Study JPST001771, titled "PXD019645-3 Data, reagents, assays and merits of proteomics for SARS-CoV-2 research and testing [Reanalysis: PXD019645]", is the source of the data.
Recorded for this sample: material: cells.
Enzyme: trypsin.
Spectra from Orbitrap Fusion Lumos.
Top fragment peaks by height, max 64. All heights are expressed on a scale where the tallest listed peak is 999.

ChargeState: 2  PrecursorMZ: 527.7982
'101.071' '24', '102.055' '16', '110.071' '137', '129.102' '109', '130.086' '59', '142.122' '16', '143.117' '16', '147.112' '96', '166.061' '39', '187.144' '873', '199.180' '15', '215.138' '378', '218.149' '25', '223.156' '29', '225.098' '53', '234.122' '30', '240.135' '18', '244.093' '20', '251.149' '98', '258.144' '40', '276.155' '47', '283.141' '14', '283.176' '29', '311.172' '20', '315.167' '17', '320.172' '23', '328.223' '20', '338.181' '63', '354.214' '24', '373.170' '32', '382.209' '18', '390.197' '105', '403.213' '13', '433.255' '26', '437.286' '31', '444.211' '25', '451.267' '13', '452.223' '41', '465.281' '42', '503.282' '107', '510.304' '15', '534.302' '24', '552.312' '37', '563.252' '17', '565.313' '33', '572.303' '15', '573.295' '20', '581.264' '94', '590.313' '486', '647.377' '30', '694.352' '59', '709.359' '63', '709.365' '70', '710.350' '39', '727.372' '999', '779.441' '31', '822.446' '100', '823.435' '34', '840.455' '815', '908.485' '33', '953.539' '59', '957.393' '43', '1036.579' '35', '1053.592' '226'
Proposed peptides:
1. TIIHSINEK | 99%
Formula: C46H79N13O15 | Calculated monoisotopic mass: 1053.5819 Da | Intensity explained: 84% | Measured neutral mass: 1053.582 Da
Ions assigned: 147.11 -> y1; 276.16 -> y2; 390.20 -> y3; 503.28 -> y4; 590.31 -> y5; 727.37 -> y6; 840.46 -> y7; 953.54 -> y8; 215.14 -> b2; 328.22 -> b3; 465.28 -> b4; 552.31 -> b5; 779.44 -> b7; 908.49 -> b8; 129.10 -> y1-H2O; 130.09 -> y1-NH3; 258.14 -> y2-H2O; 373.17 -> y3-NH3; 572.30 -> y5-H2O; 709.37 -> y6-H2O; 710.35 -> y6-NH3; 822.45 -> y7-H2O; 823.44 -> y7-NH3; 534.30 -> b5-H2O; 187.14 -> a2; 437.29 -> a4; 223.16 -> internal-IH-CO; 225.10 -> internal-HS; 244.09 -> internal-NE; 251.15 -> internal-IH; 315.17 -> internal-SIN; 320.17 -> internal-IHS-H2O; 338.18 -> internal-IHS; 444.21 -> internal-SINE; 451.27 -> internal-IIHS; 452.22 -> internal-HSIN; 102.06 -> immonium E; 110.07 -> immonium H